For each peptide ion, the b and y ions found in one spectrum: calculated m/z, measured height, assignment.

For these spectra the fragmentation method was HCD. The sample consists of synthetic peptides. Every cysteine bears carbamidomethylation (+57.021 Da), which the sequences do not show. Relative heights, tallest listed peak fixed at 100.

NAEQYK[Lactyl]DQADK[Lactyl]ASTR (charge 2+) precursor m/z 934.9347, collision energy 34
175.119;16% y1+,
186.087;49% b2+,
276.167;10% y2+,
315.130;41% b3+,
363.199;29% y3+,
434.236;30% y4+,
443.188;16% b4+,
606.252;6% b5+,
634.352;58% y5+,
713.844;2% y11++,
718.320;4% b11++,
749.379;29% y6+,
806.368;2% b6+,
820.416;39% y7+,
921.395;2% b7+,
948.474;53% y8+,
1063.501;100% y9+,
1263.618;74% y10+,
1426.681;59% y11+,
1554.739;15% y12+,
1683.782;4% y13+

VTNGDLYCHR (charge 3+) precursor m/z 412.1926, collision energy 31
175.119;100% y1+,
201.123;24% b2+,
312.178;21% y2+,
318.140;2% y4++,
432.195;1% y6++,
460.706;1% y7++,
472.209;25% y3+,
517.727;14% y8++,
568.251;17% y9++,
635.272;43% y4+,
748.356;18% y5+,
920.404;10% y7+

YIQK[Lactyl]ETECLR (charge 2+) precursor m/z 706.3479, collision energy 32
175.119;100% y1+,
277.155;50% b2+,
288.203;15% y2+,
405.213;65% b3+,
418.213;6% b6++,
605.329;13% b4+,
624.816;5% y9++,
807.367;16% y6+

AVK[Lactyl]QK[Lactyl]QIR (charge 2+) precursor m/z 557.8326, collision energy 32
171.113;34% b2+,
175.119;54% y1+,
288.203;19% y2+,
371.229;29% b3+,
372.722;1% y5++,
416.262;27% y3+,
472.780;69% y6++,
499.287;5% b4+,
522.314;7% y7++,
616.378;50% y4+,
699.404;3% b5+,
744.436;100% y5+,
827.462;3% b6+,
940.546;2% b7+,
944.552;95% y6+,
1043.621;1% y7+

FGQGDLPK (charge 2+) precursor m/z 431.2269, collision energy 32
147.113;81% y1+,
205.097;33% b2+,
244.166;74% y2+,
329.182;1% y6++,
333.156;7% b3+,
357.250;19% y3+,
472.277;9% y4+,
529.298;33% y5+,
657.357;16% y6+,
714.378;100% y7+

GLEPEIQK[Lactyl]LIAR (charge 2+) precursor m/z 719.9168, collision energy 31
171.113;54% b2+,
175.119;41% y1+,
246.156;17% y2+,
300.155;17% b3+,
359.240;20% y3+,
457.295;2% y7++,
472.324;17% y4+,
521.816;1% y8++,
526.251;6% b5+,
570.343;100% y9++,
634.864;1% y10++,
639.335;4% b6+,
672.440;15% y5+,
800.499;26% y6+,
913.583;33% y7+,
967.509;1% b8+,
1042.625;11% y8+,
1080.594;1% b9+,
1139.678;67% y9+,
1268.721;3% y10+

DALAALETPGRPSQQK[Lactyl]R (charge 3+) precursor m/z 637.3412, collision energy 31
175.119;10% y1+,
187.071;26% b2+,
300.155;35% b3+,
371.193;20% b4+,
375.235;3% y2+,
442.230;14% b5+,
503.294;2% y3+,
563.310;41% y9++,
613.834;40% y10++,
640.336;2% b13++,
678.355;41% y11++,
684.356;1% b7+,
718.384;2% y5+,
734.897;100% y12++,
768.394;7% b15++,
770.416;94% y13++,
805.934;83% y14++,
815.437;16% y6+,
862.476;13% y15++,
868.452;9% b16++,
882.457;6% b9+,
971.538;1% y7+,
1028.560;1% y8+